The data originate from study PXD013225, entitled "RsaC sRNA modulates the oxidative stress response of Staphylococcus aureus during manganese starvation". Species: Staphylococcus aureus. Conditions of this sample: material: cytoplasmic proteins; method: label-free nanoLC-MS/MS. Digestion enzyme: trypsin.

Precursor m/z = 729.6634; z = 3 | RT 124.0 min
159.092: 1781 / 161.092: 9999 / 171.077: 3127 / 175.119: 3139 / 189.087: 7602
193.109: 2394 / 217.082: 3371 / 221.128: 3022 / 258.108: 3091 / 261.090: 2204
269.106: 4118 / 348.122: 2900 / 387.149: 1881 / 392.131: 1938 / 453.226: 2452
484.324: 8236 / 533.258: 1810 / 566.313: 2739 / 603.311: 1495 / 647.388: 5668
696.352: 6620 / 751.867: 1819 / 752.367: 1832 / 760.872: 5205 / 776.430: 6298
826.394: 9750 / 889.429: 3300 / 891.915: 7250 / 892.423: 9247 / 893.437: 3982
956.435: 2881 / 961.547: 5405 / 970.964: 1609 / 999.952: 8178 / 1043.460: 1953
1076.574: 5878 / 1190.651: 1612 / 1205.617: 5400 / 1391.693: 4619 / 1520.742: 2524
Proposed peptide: TSSEMMEWEDGKEYPVIR
Certainty: 0.99
Next best: none in contention
Modifications: none | Chemical formula: C94H143N23O33S2 | Calculated mass: 2185.9660 Da | Matched intensity: 84% | Backbone bonds with an ion: 14 of 17 | Measured neutral mass: 2185.968 Da | Order not shown by the fragments: G11-K12, P15-I17
Peaks accounted for:
m/z 159.09: imm(W)
m/z 161.09: a2
m/z 171.08: b2-18
m/z 175.12: y1
m/z 189.09: b2
m/z 217.08: SE internal
m/z 258.11: b3-18
m/z 261.09: EM internal
m/z 348.12: SEM internal
m/z 387.15: b4-18
m/z 392.13: EMM internal
m/z 484.32: y4
m/z 603.31: y10(2+)
m/z 647.39: y5
m/z 696.35: y11(2+)
m/z 751.87: y12-18(2+)
m/z 752.37: y12-17(2+)
m/z 760.87: y12(2+)
m/z 776.43: y6
m/z 826.39: y13(2+)
m/z 891.92: y14(2+)
m/z 892.42: y14(2+) isotope
m/z 956.44: y15(2+)
m/z 961.55: y8
m/z 999.95: y16(2+)
m/z 1043.46: y17(2+)
m/z 1076.57: y9
m/z 1205.62: y10
m/z 1391.69: y11
m/z 1520.74: y12